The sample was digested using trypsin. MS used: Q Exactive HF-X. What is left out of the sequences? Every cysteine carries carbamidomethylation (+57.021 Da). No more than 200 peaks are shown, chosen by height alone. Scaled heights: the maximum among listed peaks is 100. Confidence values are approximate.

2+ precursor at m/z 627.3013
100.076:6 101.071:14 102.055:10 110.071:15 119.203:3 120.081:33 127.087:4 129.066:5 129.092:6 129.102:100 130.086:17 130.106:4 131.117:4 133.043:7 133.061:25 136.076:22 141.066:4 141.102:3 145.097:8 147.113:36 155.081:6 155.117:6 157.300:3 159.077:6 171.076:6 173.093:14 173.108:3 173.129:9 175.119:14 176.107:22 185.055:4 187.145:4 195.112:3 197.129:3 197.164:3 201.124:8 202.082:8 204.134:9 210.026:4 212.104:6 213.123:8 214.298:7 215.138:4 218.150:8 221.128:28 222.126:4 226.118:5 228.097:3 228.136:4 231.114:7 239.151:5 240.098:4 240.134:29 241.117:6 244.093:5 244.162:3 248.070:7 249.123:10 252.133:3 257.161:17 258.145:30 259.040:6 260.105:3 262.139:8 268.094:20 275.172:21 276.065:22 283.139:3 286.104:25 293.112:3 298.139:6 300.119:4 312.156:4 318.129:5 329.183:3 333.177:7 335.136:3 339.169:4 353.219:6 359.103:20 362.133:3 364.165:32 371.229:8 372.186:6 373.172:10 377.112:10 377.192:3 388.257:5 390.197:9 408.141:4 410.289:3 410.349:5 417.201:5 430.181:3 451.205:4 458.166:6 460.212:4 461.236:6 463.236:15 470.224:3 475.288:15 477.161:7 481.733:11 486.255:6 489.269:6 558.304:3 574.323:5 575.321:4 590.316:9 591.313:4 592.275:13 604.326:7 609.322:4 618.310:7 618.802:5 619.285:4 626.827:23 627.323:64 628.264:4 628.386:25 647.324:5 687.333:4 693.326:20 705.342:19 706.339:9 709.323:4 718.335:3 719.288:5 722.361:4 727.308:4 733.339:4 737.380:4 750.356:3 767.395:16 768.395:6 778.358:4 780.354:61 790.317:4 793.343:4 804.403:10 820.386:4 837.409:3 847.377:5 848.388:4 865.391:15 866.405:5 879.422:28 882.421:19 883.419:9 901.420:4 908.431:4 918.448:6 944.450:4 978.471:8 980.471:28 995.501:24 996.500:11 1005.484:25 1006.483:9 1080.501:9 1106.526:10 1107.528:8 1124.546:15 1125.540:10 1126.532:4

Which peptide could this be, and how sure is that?
FTSNVDTVQDK
Confidence: 99%

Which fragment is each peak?
129.10 (y1-H2O) | 147.11 (y1) | 120.08 (Imm-F) | 221.13 (a2) | 1005.48 (y9) | 705.34 (y6) | 130.09 (y1-NH3) | 101.07 (Imm-Q) | 804.40 (y7) | 249.12 (b2) | 1106.53 (y10) | 373.17 (y3-NH3) | 590.32 (y5) | 1006.48 (y9 iso1) | 390.20 (y3) | 706.34 (y6 iso1) | 262.14 (y2) | 1107.53 (y10 iso1) | 231.11 (b2-H2O) | 372.19 (y3-H2O) | 489.27 (y4) | 918.45 (y8) | 847.38 (b8-NH3) | 848.39 (b8-NH3 iso1) | 687.33 (y6-H2O) | 130.11 (y1-H2O iso1) | 901.42 (y8-NH3) | 329.18 (int. TVQ)
Probable co-eluting peptide: KEIDYESIQK, 2+, precursor 626.82. Ions: 258.15 (b2) | 275.17 (y2) | 371.23 (b3) | 388.26 (y3) | 475.29 (y4) | 486.26 (b4) | 604.33 (y5) | 767.40 (y6) | 778.36 (b6) | 865.39 (b7) | 882.42 (y7) | 978.47 (b8) | 995.50 (y8) | 1124.55 (y9)